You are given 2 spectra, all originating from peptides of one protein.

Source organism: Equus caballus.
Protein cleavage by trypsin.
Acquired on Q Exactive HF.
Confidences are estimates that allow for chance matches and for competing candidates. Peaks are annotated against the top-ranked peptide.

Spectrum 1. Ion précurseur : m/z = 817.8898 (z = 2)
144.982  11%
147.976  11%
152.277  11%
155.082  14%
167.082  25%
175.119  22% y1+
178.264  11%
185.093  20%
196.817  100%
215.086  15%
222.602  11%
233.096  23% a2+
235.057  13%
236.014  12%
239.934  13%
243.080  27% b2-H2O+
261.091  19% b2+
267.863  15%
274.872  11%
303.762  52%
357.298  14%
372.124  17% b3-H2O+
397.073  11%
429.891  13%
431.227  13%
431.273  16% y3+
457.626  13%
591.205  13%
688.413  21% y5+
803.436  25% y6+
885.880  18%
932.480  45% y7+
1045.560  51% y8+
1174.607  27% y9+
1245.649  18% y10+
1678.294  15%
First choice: EMEAELEDEKKQR (confidence 0.99)

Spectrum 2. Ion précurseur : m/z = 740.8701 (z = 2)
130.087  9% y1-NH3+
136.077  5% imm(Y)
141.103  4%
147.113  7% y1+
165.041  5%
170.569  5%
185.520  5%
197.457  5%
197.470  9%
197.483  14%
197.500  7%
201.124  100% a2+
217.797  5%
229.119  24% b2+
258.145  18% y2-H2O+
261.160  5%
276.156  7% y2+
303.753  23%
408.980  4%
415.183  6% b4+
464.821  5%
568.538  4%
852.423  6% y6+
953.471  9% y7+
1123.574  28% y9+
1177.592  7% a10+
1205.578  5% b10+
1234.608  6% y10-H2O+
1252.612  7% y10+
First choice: DLEGLTQRYEEK (confidence 0.99)

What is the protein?
Myosin-9 (MYH9, F6X485).